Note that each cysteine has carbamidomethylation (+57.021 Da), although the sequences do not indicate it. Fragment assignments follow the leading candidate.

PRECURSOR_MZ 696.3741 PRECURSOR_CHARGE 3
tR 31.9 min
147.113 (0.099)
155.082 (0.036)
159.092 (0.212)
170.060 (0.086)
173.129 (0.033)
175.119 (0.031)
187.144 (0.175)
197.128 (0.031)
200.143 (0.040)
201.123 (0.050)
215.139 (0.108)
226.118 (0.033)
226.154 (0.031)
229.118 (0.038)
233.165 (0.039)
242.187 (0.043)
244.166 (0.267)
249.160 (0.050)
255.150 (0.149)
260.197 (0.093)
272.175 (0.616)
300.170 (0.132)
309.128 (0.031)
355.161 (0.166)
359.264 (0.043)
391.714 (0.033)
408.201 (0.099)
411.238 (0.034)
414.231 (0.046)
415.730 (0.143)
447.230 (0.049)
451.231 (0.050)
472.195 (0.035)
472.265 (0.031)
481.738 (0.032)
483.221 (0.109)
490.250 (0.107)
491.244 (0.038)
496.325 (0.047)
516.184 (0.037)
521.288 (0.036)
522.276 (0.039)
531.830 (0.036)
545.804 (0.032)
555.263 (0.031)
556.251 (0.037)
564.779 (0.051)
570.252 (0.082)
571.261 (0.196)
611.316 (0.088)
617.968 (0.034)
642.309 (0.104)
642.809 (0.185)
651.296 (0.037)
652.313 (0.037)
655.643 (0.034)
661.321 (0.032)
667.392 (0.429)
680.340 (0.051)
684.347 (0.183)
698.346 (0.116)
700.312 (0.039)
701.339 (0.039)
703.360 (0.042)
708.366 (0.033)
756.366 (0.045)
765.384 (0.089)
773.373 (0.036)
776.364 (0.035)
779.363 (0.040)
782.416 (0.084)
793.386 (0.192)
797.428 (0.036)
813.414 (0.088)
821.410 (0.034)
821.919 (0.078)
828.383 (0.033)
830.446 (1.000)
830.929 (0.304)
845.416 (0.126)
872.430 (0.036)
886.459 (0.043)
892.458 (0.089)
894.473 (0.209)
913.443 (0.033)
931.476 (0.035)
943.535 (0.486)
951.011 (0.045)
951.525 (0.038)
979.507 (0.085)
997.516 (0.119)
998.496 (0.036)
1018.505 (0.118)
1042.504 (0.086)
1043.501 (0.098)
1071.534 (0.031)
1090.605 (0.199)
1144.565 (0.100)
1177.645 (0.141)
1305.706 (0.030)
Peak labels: y1 +K = 147.113 | y2 +L = 260.197 | y3 +V = 359.264 | y4 +H = 496.325 | y6 +GN = 667.392 | y7 +Y = 830.446 | y7²⁺ = 415.730 | y8 +L = 943.535 | y8²⁺ = 472.265 | y9 +F = 1090.605 | y9²⁺ = 545.804 | y10 +S = 1177.645 | y11 +Q = 1305.706 | y16²⁺ = 894.473 | y17²⁺ +I = 951.011 | b2 +WI = 300.170 | b7 = 782.416 | b7²⁺ = 391.714 | b9 +QS = 997.516 | b10 +F = 1144.565 | y2-H2O = 242.187 | y7-NH3 = 813.414 | y15-H2O²⁺ = 821.410 | y15-NH3²⁺ = 821.919 | b3-NH3 = 411.238 | b7-NH3 = 765.384 | b8-H2O = 892.458 | b8-NH3²⁺ = 447.230 | b9-H2O = 979.507 | b9-H2O²⁺ = 490.250 | a2 = 272.175 | internal-PG = 155.082 | internal-PGA = 226.118 | internal-KP = 226.154 | internal-GNH = 309.128 | internal-PGAE = 355.161 | internal-GNHV = 408.201 | internal-YGNH = 472.195 | internal-PGAEQ = 483.221 | internal-PGAEQS = 570.252 | immonium W = 159.092
Hits:
  WIKPGAEQSFLYGNHVLK - firm
PTMs: none
Formula: C99H147N25O25
Theoretical neutral mass: 2086.1000 Da
Source protein: 60S ribosome subunit biogenesis protein NIP7 homolog (NIP7, Q9Y221)
Protein positions: 98-115
Organism: Homo sapiens
Neutral mass: 2086.100 Da

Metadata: Origin (species): Homo sapiens. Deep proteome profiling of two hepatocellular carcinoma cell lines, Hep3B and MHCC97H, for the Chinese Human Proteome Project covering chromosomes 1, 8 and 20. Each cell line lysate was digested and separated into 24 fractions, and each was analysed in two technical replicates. Sample details: run type: fraction series; strain: Hep3B; material: cells; health: hepatocellular carcinoma; method: Q Exactive, data-dependent LC-MS/MS; fraction: fraction 16. Which fragmentation method? HCD.